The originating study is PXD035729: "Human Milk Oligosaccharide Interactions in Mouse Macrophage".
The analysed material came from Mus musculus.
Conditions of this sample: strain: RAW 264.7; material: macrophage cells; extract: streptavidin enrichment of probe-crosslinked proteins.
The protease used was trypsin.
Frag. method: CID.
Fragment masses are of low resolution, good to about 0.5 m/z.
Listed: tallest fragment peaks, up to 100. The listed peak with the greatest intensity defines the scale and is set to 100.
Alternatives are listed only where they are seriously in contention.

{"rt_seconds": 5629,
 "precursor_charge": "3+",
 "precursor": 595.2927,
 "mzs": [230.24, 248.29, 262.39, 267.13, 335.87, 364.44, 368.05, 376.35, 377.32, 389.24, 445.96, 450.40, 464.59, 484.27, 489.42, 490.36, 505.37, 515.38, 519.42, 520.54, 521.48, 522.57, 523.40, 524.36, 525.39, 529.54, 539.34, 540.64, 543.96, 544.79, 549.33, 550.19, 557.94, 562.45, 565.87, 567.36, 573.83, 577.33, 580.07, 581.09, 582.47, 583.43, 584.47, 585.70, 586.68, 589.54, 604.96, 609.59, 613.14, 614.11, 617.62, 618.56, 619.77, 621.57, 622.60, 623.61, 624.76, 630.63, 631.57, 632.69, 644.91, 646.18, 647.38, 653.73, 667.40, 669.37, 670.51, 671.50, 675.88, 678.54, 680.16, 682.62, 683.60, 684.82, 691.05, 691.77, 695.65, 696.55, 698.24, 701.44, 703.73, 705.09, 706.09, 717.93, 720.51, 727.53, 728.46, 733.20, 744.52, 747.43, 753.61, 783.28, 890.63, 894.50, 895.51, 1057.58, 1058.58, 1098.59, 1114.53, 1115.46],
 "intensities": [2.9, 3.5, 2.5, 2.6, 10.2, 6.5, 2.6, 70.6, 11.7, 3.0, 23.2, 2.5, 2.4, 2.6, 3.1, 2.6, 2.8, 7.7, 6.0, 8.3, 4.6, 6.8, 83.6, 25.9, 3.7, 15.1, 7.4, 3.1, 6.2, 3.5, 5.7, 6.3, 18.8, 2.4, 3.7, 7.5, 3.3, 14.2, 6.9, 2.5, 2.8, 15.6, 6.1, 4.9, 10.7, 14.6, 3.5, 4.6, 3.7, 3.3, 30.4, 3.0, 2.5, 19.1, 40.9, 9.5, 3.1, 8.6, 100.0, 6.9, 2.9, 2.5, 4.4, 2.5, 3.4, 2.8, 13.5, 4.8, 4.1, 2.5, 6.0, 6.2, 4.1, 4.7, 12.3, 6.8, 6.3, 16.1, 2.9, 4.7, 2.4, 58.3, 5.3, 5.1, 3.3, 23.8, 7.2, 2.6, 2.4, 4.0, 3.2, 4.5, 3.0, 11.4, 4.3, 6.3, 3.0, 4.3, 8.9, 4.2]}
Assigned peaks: 376.35 is y1 +K[TMT6plex], 523.40 is y2 +F, 670.51 is y3 +F, 335.87 is y3++, 727.53 is y4 +G, 890.63 is y5 +Y, 445.96 is y5++, 747.43 is b7, 894.50 is b8 +F, 1057.58 is b9 +Y, 529.54 is b9++, 1114.53 is b10 +G, 557.94 is b10++, 631.57 is b11++ +F, 705.09 is b12++ +F, 505.37 is y2-H2O, 520.54 is b9-H2O++, 622.60 is b11-H2O++, 589.54 is prec-H2O+++, 377.32 is y1 13C, 524.36 is y2 13C, 671.50 is y3 13C, 728.46 is y4 13C, 895.51 is b8 13C, 1058.58 is b9 13C, 1115.46 is b10 13C
First choice: SSHSNAYFYGFFK[TMT6plex]
Posterior probability: 99%
Other candidates: none
PTMs: a TMT 6/10/11-plex tag on K13; Chemical formula: C83[13C]4H115N18[15N]O22; Calculated monoisotopic mass: 1782.8569 Da; Error: -0.3 ppm; Explained intensity: 59%; Bonds covered: 6 of 12; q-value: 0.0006; Organism: Mus musculus; Measured neutral mass: 1782.856 Da